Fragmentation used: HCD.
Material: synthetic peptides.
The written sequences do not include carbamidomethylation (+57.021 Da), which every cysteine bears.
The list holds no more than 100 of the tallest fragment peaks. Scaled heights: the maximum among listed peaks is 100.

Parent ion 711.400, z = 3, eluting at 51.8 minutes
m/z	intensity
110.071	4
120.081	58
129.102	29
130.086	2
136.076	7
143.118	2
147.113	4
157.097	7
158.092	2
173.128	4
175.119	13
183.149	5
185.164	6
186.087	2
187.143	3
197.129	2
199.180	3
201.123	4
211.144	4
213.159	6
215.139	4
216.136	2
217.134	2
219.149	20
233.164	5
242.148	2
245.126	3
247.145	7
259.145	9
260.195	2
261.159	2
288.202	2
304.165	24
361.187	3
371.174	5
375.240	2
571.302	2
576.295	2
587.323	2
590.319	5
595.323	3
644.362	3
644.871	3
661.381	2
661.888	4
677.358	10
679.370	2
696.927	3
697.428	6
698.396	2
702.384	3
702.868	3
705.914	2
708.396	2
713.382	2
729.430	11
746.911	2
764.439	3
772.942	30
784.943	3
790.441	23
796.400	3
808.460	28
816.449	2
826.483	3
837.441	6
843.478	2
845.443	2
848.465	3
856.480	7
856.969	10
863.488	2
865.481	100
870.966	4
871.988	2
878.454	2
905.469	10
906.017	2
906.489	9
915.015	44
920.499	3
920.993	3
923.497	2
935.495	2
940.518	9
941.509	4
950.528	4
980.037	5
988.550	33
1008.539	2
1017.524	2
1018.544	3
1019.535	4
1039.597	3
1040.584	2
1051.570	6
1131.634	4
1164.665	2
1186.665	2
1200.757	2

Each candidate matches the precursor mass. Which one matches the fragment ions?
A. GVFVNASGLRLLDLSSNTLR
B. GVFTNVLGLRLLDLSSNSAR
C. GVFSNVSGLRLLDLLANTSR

Choose A, GVFVNASGLRLLDLSSNTLR.

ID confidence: 99%
Peak assignments: 120.081 imm F, 129.102 a2+, 157.097 b2+, 158.092 y1-NH3+, 173.128 int. LS-CO, 175.119 y1+, 186.087 int. NA, 187.143 int. TL-CO, 197.129 int. TL-H2O, 201.123 int. LS, 215.139 int. TL, 219.149 int. VF-CO, 247.145 int. VF, 288.202 y2+, 304.165 b3+, 361.187 int. FVN, 590.319 y5+, 677.358 y6+, 729.430 y13++, 772.942 y14++, 790.441 y7+, 808.460 y15++, 845.443 b9+, 856.480 y16-H2O++, 856.969 y16-NH3++, 865.481 y16++, 905.469 y8+, 906.017 y17-H2O++, 915.015 y17++, 980.037 y18-NH3++, 988.550 y18++, 1018.544 y9+, 1131.634 y10+